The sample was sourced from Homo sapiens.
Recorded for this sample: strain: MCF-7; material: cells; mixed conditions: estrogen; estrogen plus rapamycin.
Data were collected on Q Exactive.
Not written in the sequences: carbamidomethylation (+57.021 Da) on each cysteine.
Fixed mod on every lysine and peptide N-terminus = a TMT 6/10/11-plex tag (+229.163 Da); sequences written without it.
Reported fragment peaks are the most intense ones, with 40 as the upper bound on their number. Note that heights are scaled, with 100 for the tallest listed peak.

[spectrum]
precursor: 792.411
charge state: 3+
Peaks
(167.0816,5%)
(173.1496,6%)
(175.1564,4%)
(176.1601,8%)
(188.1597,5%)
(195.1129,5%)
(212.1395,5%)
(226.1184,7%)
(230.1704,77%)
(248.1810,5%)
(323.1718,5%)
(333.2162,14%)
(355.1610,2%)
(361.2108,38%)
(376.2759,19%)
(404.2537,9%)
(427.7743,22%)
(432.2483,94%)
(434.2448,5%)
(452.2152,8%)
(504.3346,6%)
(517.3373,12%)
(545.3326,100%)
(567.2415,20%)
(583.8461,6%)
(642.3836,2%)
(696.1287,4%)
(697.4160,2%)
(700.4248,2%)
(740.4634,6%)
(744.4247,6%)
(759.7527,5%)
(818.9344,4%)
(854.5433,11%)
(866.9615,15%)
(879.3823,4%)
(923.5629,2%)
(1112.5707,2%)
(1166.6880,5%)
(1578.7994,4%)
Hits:
1. MALPPQEDATAS(ph)PPRQK | good, 90%
2. MALPPQEDAT(ph)ASPPRQK | speculative, 10%
The fragments leave the site open.
Mods: phosphorylation on S12 | Calculated monoisotopic mass: 2374.2122 Da | Matched intensity: 87% | Source protein: Serine/arginine repetitive matrix protein 2 (SRRM2, Q9UQ35) | Precursor neutral mass: 2374.211 Da | Stretches of unproven order: P5-S12, P13-R15
Peak annotations, assuming the first: y1 (376.2759), y2 (504.3346), y5 (854.5433), y5++ (427.7743), b1 (361.2108), b2 (432.2483), b3 (545.3326), b4 (642.3836), y4-NH3 (740.4634), y6-H3PO4 (923.5629), y9-H3PO4 (1166.6880), y9-H3PO4++ (583.8461), y14-H3PO4++ (866.9615), a1 (333.2162), a2 (404.2537), a3 (517.3373), parent-H3PO4+++ (759.7527), PP internal (195.1129), PQ internal (226.1184), PPQ internal (323.1718), PQE internal (355.1610), PPQE internal (452.2152), PPQED internal (567.2415), tag ion (230.1704)